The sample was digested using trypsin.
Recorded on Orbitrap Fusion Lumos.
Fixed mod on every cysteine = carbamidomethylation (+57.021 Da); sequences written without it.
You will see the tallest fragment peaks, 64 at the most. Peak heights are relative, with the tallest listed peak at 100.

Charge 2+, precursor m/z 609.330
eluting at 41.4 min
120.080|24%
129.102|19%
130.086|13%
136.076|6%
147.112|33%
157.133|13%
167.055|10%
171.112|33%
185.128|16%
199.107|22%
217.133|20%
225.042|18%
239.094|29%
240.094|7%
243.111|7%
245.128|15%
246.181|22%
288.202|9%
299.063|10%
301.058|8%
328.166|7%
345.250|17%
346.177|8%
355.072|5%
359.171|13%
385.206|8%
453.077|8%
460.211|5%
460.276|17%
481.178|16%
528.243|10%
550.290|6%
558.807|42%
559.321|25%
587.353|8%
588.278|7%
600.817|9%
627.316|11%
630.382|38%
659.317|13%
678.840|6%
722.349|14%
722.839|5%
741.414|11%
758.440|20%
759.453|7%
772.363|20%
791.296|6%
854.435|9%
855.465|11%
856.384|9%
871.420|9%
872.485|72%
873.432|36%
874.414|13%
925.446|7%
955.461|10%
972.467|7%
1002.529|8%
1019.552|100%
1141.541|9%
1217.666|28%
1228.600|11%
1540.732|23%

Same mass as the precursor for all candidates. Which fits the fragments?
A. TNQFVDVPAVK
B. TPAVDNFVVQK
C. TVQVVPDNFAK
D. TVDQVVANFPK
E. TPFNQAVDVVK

Pick E, TPFNQAVDVVK. Count the b and y ions that match: 4 for A, 4 for B, 3 for C, 2 for D and 14 for E.

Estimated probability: 99%
Fragment matches: 147.112 [y1]; 246.181 [y2]; 345.250 [y3]; 460.276 [y4]; 630.382 [y6]; 758.440 [y7]; 872.485 [y8]; 1019.552 [y9]; 558.807 [y10++]; 199.107 [b2]; 346.177 [b3]; 588.278 [b5]; 659.317 [b6]; 972.467 [b9]; 129.102 [y1-H2O]; 130.086 [y1-NH3]; 741.414 [y7-NH3]; 855.465 [y8-NH3]; 1002.529 [y9-NH3]; 550.290 [y10-NH3++]; 328.166 [b3-H2O]; 856.384 [b8-NH3]; 955.461 [b9-NH3]; 171.112 [a2]; 600.817 [prec-NH3++]; 217.133 [int. PF-CO]; 243.111 [int. NQ]; 245.128 [int. PF]; 359.171 [int. PFN]; 385.206 [int. AVDV]; 120.080 [immonium F]